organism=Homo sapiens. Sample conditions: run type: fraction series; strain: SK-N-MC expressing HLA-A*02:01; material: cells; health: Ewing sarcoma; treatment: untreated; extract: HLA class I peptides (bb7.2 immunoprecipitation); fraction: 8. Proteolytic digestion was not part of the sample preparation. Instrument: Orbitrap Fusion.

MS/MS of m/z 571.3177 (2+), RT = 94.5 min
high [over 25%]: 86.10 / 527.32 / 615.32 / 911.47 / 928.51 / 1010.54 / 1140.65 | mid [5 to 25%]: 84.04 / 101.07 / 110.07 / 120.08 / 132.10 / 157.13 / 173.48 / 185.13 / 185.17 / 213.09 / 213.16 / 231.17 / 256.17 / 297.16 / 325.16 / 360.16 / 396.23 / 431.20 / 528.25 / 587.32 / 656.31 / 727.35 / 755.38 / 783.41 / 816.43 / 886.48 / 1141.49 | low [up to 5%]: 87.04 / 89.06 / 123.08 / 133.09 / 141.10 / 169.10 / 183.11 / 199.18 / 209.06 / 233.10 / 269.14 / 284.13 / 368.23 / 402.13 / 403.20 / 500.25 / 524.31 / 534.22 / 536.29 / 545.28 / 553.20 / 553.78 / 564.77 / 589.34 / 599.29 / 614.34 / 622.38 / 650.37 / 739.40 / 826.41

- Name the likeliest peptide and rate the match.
  AIAPDFPAQVL (99%)

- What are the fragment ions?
  immonium Q-NH3	84.04
immonium L/I	86.10
immonium Q	101.07
immonium F	120.08
y1	132.10
AP-CO internal	141.10
a2	157.13
AP internal	169.10
b2	185.13
PD internal	213.09
y2-H2O	213.16
y2	231.17
b3	256.17
APD internal	284.13
PAQ internal	297.16
PDF internal	360.16
PAQV internal	396.23
APDF internal	431.20
y5	527.32
PDFPA internal	528.25
a6	587.32
b6	615.32
PDFPAQ internal	656.31
b8	783.41
y8	886.48
b9	911.47
b10	1010.54

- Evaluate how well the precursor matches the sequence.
  Error in ppm: +2.6 (calculated m/z 571.3162).